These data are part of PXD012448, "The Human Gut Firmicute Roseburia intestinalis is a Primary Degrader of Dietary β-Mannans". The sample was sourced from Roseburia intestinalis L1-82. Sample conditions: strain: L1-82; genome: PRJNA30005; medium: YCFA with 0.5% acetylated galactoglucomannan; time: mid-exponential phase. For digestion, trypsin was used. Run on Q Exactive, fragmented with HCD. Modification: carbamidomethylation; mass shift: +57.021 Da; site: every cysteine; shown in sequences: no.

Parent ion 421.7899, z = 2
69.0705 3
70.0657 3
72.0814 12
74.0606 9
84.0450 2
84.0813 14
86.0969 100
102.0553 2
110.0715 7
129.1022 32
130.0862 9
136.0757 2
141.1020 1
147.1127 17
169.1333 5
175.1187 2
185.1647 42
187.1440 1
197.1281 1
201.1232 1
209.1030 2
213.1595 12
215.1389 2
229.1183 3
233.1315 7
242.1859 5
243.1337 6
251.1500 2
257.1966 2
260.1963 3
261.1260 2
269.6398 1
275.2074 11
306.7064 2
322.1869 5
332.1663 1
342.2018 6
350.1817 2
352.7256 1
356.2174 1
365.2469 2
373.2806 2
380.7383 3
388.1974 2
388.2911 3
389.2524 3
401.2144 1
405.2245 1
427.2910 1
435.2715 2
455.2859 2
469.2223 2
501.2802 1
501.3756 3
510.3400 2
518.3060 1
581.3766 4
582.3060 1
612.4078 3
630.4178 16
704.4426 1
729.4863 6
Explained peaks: 147.1127 (y1) | 275.2074 (y2) | 388.2911 (y3) | 501.3756 (y4) | 630.4178 (y5) | 729.4863 (y6) | 365.2469 (y6^2) | 213.1595 (b2) | 342.2018 (b3) | 455.2859 (b4) | 129.1022 (y1-18) | 130.0862 (y1-17) | 257.1966 (y2-18) | 612.4078 (y5-18) | 306.7064 (y5-18^2) | 185.1647 (a2) | 427.2910 (a4) | 201.1232 (int(VE-28)) | 215.1389 (int(EI-28)) | 229.1183 (int(VE)) | 242.1859 (int(IK)) | 243.1337 (int(EI)) | 356.2174 (int(EII)) | 72.0814 (immonium V) | 84.0450 (immonium E-18) | 84.0813 (immonium K-17) | 86.0969 (immonium L/I) | 102.0553 (immonium E)
Candidate sequences:
- LVEIIKK 50%
- LVELLKK 50%
The sequence fits with Ile and with Leu.
Another precursor seems to contribute: M(ox)LAHLLK/2 at m/z 421.25, with 260.1963 (y2) | 261.1260 (b2) | 332.1663 (b3) | 373.2806 (y3) | 469.2223 (b4) | 510.3400 (y4) | 581.3766 (y5) | 582.3060 (b5)